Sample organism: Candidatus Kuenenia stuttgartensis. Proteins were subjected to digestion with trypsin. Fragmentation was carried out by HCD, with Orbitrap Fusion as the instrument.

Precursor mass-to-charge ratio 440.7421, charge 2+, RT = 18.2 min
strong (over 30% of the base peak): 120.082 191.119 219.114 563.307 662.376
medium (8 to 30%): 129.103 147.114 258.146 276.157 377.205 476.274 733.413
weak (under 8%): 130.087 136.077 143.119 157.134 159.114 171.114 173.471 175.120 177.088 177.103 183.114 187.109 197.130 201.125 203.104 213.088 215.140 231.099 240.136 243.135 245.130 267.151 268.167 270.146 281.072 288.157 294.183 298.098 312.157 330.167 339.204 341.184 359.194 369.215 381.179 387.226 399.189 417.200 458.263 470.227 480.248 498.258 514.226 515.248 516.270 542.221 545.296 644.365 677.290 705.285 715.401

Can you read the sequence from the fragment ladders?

Precursor at m/z 440.7421 and 2+, hence neutral mass 879.470 Da.

y ladder (C-terminus first), start = water + proton (19.018):
y1 147.114: +128.096 = K
y2 276.157: +129.043 = E
y3 377.205: +101.048 = T
y4 476.274: +99.069 = V
y5 563.307: +87.033 = S
y6 662.376: +99.069 = V
y7 733.413: +71.037 = A
Last y ion to MH+: 147.06 = F

We match the spectrum to FAVSVTEK, calculated mass 879.470 Da.

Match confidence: 99%
Assigned peaks: {"Imm-F": 120.082, "y1-H2O": 129.103, "y1-NH3": 130.087, "AV-CO internal": 143.119, "y1": 147.114, "VS-CO internal": 159.114, "AV internal": 171.114, "VT-H2O internal": 183.114, "VS internal": 187.109, "a2": 191.119, "VT internal": 201.125, "TE-CO internal": 203.104, "TE-H2O internal": 213.088, "b2": 219.114, "TE internal": 231.099, "y2-H2O": 258.146, "SVT-H2O internal": 270.146, "y2": 276.157, "SVT internal": 288.157, "VTE-H2O internal": 312.157, "VTE internal": 330.167, "y3-H2O": 359.194, "y3": 377.205, "VSVT internal": 387.226, "SVTE internal": 417.200, "y4-H2O": 458.263, "y4": 476.274, "y5-H2O": 545.296, "y5": 563.307, "y6-H2O": 644.365, "y6": 662.376, "y7-H2O": 715.401, "y7": 733.413}